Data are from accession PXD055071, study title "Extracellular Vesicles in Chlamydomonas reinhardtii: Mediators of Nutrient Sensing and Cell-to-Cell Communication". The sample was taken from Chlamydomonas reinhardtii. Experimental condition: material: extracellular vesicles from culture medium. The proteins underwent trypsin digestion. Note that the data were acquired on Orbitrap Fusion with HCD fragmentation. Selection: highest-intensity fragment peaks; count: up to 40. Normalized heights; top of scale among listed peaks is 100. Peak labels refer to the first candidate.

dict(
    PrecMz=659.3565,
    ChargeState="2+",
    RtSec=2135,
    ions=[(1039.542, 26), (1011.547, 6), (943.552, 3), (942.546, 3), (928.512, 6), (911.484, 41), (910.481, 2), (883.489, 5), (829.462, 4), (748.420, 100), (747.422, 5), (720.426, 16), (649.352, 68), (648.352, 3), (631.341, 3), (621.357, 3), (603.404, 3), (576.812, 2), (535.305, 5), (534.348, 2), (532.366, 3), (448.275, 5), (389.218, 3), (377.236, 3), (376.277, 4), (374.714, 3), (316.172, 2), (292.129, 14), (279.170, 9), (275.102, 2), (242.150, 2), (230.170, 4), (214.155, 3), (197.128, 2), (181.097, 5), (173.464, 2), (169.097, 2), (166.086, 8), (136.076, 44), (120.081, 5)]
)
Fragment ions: y1+ +F = 166.086, y2+ +L = 279.170, b1+ +(tmt)-F = 377.236, b2+ +A = 448.275, b3+ +S = 535.305, b4+ +N = 649.352, b5+ +V = 748.420, b6+ +Y = 911.484, b7+ +Q = 1039.542, y3-H2O+ = 389.218, b4-H2O+ = 631.341, a4+ = 621.357, a5+ = 720.426, a6+ = 883.489, a7+ = 1011.547, internal-QL-CO = 214.155, internal-QL = 242.150, internal-YQ = 292.129, F immonium = 120.081, Y immonium = 136.076, whole tag = 230.170
Putative IDs:
- (tmt)-FASNVYQLF: firm
Elemental formula: C61[13C]4H93N12[15N]O16; Theoretical neutral mass: 1316.6968 Da; Intensity explained: 87%